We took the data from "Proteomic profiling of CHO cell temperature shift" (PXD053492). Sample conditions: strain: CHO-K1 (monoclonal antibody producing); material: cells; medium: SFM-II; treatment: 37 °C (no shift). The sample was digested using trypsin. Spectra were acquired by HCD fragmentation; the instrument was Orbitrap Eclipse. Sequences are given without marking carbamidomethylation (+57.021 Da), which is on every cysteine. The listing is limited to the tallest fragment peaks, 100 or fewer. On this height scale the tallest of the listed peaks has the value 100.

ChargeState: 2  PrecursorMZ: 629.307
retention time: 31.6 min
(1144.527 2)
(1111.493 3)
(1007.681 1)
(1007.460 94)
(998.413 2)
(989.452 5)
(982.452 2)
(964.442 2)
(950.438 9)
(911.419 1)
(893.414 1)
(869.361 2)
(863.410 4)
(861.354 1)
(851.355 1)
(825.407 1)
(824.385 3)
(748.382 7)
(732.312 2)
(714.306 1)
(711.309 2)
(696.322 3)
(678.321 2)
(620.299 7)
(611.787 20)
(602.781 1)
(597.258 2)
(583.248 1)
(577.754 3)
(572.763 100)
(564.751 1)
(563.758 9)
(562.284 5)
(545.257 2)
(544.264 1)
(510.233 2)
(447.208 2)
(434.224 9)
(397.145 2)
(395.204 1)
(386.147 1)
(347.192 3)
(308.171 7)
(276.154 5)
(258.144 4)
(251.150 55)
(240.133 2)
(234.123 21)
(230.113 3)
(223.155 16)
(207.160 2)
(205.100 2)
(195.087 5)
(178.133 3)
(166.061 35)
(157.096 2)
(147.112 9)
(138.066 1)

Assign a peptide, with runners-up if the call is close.
IHGSDSVQSAEK (very strong, 99%)

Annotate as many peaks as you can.
y11^2	572.763
y10	1007.460
b2	251.150
a2	223.155
y9	950.438
y1	147.112
y11-18^2	563.758
y4	434.224
y7	748.382
precursor-18^2	620.299
b3	308.171
y2	276.154
y10-18	989.452
int(HG)	195.087
y5	562.284
y2-18	258.144
y8	863.410
b11	1111.493
y3	347.192
b7	696.322
b8	824.385
b9-18^2	447.208
b5	510.233
b10	982.452
y11	1144.527
int(HGSD)	397.145
y5-17	545.257
b10-18	964.442
b6	597.258
b7-18	678.321
b9-18	893.414
b9	911.419
y5-18	544.264
b4	395.204